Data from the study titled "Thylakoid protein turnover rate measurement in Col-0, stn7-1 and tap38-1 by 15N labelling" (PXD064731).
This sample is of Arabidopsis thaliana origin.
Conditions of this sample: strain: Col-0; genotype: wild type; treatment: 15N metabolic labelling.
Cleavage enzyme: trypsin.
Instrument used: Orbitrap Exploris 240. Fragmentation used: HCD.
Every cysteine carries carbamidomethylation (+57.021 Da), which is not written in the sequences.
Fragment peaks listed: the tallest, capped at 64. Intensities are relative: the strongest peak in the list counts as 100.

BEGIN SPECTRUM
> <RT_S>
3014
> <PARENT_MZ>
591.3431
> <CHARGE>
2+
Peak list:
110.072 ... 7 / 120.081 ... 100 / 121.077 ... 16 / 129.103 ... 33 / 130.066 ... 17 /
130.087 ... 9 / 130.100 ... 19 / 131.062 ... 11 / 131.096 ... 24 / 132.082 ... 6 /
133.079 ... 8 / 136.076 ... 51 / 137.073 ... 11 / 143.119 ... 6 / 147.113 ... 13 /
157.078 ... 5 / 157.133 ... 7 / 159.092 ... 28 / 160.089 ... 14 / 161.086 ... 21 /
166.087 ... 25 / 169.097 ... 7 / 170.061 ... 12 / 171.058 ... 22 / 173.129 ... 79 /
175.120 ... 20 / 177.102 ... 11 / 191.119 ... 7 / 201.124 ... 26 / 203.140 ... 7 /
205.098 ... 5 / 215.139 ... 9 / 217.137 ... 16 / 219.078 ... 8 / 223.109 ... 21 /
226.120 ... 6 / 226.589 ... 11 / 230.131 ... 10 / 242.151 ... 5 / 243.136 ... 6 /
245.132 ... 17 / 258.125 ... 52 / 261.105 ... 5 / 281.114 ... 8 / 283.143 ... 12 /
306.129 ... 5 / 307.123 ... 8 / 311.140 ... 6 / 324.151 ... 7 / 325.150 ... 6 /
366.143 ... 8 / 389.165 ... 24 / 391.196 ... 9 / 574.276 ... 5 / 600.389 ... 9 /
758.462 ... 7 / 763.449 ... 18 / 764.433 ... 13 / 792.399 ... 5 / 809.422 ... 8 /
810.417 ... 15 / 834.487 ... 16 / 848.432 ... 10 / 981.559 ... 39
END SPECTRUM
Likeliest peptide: TVFAYQIALR [99%]
Modifications: none
Elemental formula: C56H88N14O14
Calculated monoisotopic mass: 1180.6604 Da
Precursor mass error: +9.5 ppm
Matched intensity: 35%
Cleavages seen: 5 of 9
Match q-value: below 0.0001
Observed mass: 1180.672 Da
Residues whose order the peaks leave open: T1-V2, Q6-L9
Peak identities: 120.081 (imm. F) | 136.076 (imm. Y) | 173.129 (a2) | 175.120 (y1) | 201.124 (b2) | 600.389 (y5) | 763.449 (y6) | 834.487 (y7) | 981.559 (y8)